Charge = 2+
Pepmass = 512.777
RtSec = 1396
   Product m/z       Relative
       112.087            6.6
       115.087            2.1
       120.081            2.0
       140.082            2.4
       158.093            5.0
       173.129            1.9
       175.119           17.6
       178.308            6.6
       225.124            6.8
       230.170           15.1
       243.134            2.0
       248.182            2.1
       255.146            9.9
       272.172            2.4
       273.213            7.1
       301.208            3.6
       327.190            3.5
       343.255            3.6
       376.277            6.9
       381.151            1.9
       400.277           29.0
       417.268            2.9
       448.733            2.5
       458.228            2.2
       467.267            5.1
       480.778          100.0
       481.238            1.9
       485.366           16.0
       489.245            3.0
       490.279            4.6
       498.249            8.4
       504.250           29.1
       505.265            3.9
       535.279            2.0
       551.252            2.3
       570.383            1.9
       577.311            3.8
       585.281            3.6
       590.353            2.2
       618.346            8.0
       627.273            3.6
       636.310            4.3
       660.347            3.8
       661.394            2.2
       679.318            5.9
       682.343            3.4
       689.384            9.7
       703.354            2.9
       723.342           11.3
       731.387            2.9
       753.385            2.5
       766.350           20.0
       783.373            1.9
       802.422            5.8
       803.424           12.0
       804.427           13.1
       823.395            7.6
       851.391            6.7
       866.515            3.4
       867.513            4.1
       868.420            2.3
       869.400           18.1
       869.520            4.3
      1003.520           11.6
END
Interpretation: (tmt)-AM(ox)SFAPR 90%
PTMs: a TMT 6/10/11-plex tag on the N-terminus and oxidation on M2
Chemical formula: C42[13C]4H74N11[15N]O12S
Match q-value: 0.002
Observed mass: 1023.539 Da
Order not shown by the fragments: none
Fragment matches: y1 (175.12) | y2 (272.17) | y4 (490.28) | y5 (577.31) | b1 (301.21) | b3 (535.28) | b4 (682.34) | b5 (753.39) | y1-NH3 (158.09) | y2-NH3 (255.15) | y6-CH4SO (660.35) | b4-CH4SO (618.35) | b5-CH4SO (689.38) | a1 (273.21) | parent-CH4SO²⁺ (480.78) | Imm-R-NH3 (112.09) | Imm-F (120.08) | intact tag (230.17)

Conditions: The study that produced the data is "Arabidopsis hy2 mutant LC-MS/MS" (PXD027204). The biological material was derived from Arabidopsis thaliana. The sample: strain: Col-4; material: seedlings; genotype: wild type; medium: half-strength Murashige and Skoog, 1% sucrose, agar; fraction: 5. Proteins were cut into peptides with trypsin. Peptides were fragmented with HCD and the spectra were recorded on Orbitrap Fusion Lumos.